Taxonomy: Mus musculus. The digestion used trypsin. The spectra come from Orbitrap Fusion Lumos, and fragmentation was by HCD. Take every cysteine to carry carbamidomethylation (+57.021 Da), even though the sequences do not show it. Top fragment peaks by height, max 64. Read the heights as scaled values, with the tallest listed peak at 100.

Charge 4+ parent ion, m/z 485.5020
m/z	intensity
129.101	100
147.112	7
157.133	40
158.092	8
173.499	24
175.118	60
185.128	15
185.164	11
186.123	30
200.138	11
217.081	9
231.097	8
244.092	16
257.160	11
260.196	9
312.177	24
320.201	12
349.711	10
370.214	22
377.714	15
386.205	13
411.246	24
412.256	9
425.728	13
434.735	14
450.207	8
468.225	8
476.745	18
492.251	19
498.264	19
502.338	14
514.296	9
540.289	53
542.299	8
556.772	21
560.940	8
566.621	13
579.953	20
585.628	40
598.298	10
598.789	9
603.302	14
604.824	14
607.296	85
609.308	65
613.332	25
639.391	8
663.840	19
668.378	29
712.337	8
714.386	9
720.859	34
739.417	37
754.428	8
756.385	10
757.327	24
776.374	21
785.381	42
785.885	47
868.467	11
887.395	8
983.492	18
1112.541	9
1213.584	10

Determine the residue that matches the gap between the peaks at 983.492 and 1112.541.
The residue mass of glutamate (E) is 129.043, which matches the gap of 129.049.

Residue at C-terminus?
Arginine, i.e. R.

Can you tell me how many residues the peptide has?
17 amino acid residues.

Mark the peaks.
157.133 (a2) | 158.092 (y1-NH3) | 175.118 (y1) | 185.128 (b2) | 186.123 (internal GK) | 200.138 (internal AK) | 231.097 (internal TE) | 244.092 (internal EN) | 257.160 (internal AGK) | 312.177 (y2) | 370.214 (y6^2) | 386.205 (internal AGKE) | 411.246 (y3) | 425.728 (y7-H2O^2) | 434.735 (y7^2) | 492.251 (y8^2) | 540.289 (y4) | 556.772 (y9^2) | 566.621 (y14^3) | 585.628 (y15^3) | 598.298 (y10-H2O^2) | 598.789 (y10-NH3^2) | 607.296 (y10^2) | 609.308 (y16^3) | 613.332 (b6) | 663.840 (y11^2) | 668.378 (y5) | 712.337 (y12-NH3^2) | 720.859 (y12^2) | 739.417 (y6) | 776.374 (y13-H2O^2) | 785.381 (y13^2) | 785.885 (y13^2 M+1) | 868.467 (y7) | 983.492 (y8) | 1112.541 (y9) | 1213.584 (y10)

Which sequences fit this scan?
LAGKENITEDEAKEVHR
Estimated probability: 0.99

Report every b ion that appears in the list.
b2 and b6.